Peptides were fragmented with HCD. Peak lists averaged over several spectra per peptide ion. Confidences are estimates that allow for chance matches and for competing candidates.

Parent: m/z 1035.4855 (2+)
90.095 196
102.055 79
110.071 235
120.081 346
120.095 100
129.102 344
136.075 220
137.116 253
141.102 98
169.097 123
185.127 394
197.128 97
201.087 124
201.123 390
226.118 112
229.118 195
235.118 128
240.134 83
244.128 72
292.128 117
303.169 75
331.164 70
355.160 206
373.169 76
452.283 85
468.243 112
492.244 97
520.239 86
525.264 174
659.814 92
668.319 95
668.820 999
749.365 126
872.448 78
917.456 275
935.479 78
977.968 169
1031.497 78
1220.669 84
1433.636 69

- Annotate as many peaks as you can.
  102.055: immonium E; 120.081: immonium F; 141.102: internal PA-CO; 169.097: internal PA; 185.127: y_1; 201.123: a_2; 226.118: internal PAG; 229.118: b_2; 292.128: internal SGF; 355.160: b_4-H2O; 373.169: b_4; 452.283: y_3; 492.244: a_5; 520.239: b_5; 525.264: y_9 2+; 659.814: y_12-H2O 2+; 668.820: y_12 2+; 935.479: y_8; 977.968: y_18 2+; 1433.636: y_13-H2O

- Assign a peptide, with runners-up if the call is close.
  DLSGFVDGTENPAGEETR(+10)R(+10)
Conf.: very strong, 99%

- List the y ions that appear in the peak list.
  y1, y3, y8, y9, y12 and y18.

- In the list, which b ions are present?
  b2, b4 and b5.